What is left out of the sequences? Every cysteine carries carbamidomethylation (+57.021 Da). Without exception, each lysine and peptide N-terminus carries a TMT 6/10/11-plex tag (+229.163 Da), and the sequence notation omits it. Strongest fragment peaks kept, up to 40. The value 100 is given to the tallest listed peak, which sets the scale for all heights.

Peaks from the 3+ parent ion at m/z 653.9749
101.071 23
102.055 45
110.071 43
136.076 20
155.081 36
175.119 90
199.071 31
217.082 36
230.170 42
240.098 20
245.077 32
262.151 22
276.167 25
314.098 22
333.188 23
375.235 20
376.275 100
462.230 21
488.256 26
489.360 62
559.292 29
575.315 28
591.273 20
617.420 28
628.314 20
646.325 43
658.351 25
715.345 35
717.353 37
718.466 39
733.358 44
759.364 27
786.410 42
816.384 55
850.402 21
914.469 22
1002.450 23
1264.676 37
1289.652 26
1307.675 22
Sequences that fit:
1. EEASSPGAGEGPAEEGTR	secure, 99%
Modifications: only the fixed ones
Formula: C76[13C]4H127N22[15N]O34
Precursor error: +0.4 ppm
Share of listed intensity explained: 42%
Cleavages seen: 12 of 17
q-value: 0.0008
Protein's organism: Homo sapiens
Fragment assignments:
101.071 23 none
102.055 45 imm E
110.071 43 none
136.076 20 none
155.081 36 none
175.119 90 y1
199.071 31 none
217.082 36 none
230.170 42 cleaved tag
240.098 20 none
245.077 32 none
262.151 22 none
276.167 25 y2
314.098 22 none
333.188 23 y3
375.235 20 none
376.275 100 none
462.230 21 y4
488.256 26 b2
489.360 62 none
559.292 29 b3
575.315 28 none
591.273 20 y5
617.420 28 none
628.314 20 b4-H2O
646.325 43 b4
658.351 25 none
715.345 35 b5-H2O
717.353 37 none
718.466 39 none
733.358 44 b5
759.364 27 y7
786.410 42 none
816.384 55 y8
850.402 21 none
914.469 22 none
1002.450 23 y10
1264.676 37 none
1289.652 26 none
1307.675 22 none

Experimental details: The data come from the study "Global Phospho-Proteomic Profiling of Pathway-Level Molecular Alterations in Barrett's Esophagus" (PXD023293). Organism of origin: Homo sapiens. Sample conditions: material: esophageal biopsy; multiplexed: Barrett's esophagus, paired adjacent normal and non-Barrett's control biopsies. The proteins had been digested by trypsin. MS used: Q Exactive HF-X. Note that fragments of known charge are reported as if singly charged.